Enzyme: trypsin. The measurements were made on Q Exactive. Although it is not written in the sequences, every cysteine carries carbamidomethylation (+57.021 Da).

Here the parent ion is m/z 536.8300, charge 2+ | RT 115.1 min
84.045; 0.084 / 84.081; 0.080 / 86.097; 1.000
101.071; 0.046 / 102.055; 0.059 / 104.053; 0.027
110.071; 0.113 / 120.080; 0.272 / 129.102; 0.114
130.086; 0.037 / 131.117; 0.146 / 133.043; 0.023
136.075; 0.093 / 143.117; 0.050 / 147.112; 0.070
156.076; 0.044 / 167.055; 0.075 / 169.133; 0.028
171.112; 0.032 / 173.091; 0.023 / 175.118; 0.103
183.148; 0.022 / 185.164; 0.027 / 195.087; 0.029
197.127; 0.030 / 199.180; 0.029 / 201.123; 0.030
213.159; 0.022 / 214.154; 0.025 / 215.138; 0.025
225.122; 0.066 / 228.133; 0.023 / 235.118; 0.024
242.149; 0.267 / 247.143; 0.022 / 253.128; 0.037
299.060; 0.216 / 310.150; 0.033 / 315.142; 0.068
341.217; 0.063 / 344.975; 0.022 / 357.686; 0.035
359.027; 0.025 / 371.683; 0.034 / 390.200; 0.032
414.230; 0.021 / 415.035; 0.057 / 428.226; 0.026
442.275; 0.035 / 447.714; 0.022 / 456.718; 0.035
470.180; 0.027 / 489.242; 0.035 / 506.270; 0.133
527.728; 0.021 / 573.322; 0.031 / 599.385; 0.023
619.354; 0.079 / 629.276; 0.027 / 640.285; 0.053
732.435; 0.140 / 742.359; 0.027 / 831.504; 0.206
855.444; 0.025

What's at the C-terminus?
Arginine, symbol R.

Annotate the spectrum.
175.118 is y1 +R, 506.270 is y4 +PFS, 619.354 is y5 +L, 732.435 is y6 +I, 831.504 is y7 +V, 242.149 is b2 +LQ, 341.217 is b3 +V, 489.242 is y4-NH3, 225.122 is b2-NH3, 214.154 is a2, 185.164 is int. VI-CO, 213.159 is int. VI, 228.133 is int. QV, 84.045 is Q-NH3 immonium, 86.097 is L/I immonium, 101.071 is Q immonium, 120.080 is F immonium

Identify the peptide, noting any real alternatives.
1. LQVILPFSR 99%
Likely co-fragmented peptide: GHYRDILLGLCGPH, 3+, precursor 536.61. Ions: 156.076 is y1, 195.087 is b2, 253.128 is y2, 310.150 is y3, 470.180 is y4, 629.276 is b5, 640.285 is y6, 742.359 is b6, 855.444 is b7